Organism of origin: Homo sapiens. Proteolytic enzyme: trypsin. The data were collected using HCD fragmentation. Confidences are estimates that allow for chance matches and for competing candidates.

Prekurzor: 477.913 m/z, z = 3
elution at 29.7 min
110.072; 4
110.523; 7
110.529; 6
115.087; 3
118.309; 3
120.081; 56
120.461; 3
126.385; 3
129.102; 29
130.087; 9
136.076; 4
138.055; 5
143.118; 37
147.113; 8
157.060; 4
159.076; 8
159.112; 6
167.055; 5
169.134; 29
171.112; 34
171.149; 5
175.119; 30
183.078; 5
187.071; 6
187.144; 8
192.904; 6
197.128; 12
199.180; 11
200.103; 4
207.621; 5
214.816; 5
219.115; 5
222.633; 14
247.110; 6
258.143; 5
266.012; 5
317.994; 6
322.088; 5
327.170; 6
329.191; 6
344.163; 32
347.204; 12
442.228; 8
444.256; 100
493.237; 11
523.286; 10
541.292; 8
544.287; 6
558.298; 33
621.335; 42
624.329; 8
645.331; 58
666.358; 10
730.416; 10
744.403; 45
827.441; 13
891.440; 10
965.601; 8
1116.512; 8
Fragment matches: 175.12 y(1) +R, 347.20 y(3) +AT, 444.26 y(4) +P, 222.63 y(4)++, 558.30 y(5) +N, 645.33 y(6) +S, 744.40 y(7) +V, 891.44 y(8) +M[Oxidation], 544.29 y(10)++ +PV, 171.11 b(2) +VA, 258.14 b(3) +S, 442.23 b(5) +SP, 541.29 b(6) +V, 329.19 y(3)-H2O, 827.44 y(8)-CH4SO, 327.17 b(4)-H2O, 523.29 b(6)-H2O, 143.12 a(2), 159.08 AS internal, 169.13 PV-CO internal, 197.13 PV internal, 219.12 VM[Oxidation]-CO internal, 247.11 VM[Oxidation] internal, 344.16 PVM[Oxidation] internal
Peptide call: VASSPVM[Oxidation]VSNPATR
Match probability: 99%
Modified residues: oxidation on M7
Elemental formula: C59H102N18O21S
Theoretical neutral mass: 1430.7188 Da
Bond coverage: 11 of 13
Source protein: Host cell factor 1 (HCFC1, P51610)
Protein positions: 595-608
Organism: Homo sapiens
Neutral mass: 1430.717 Da
Order not shown by the fragments: V1-A2, A12-T13